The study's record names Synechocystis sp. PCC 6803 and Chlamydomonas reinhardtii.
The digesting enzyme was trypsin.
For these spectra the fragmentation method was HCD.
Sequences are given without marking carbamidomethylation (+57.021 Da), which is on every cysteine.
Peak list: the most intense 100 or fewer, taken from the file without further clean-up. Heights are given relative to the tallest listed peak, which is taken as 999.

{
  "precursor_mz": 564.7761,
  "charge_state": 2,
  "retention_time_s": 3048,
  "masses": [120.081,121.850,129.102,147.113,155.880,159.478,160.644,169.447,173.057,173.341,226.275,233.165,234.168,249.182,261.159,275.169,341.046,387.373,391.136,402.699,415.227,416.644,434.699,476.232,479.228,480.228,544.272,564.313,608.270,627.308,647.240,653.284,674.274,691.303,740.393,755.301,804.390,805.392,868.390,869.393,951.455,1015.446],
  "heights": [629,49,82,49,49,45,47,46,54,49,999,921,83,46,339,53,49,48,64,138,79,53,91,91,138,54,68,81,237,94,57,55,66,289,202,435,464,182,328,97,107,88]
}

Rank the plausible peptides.
LFLM(ox)EGM(ox)QK, confident

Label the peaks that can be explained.
ion	m/z
y1	147.113
y2	275.169
y4	479.228
y5	608.270
y6	755.301
y7	868.390
y7^2	434.699
b2	261.159
y1-H2O	129.102
y4-CH4SO	415.227
y5-CH4SO	544.272
y6-CH4SO	691.303
y7-CH4SO	804.390
y7-CH4SO^2	402.699
y8-CH4SO	951.455
a2	233.165
immonium F	120.081
a2 M+1	234.168
y4 M+1	480.228
y7-CH4SO M+1	805.392
y7 M+1	869.393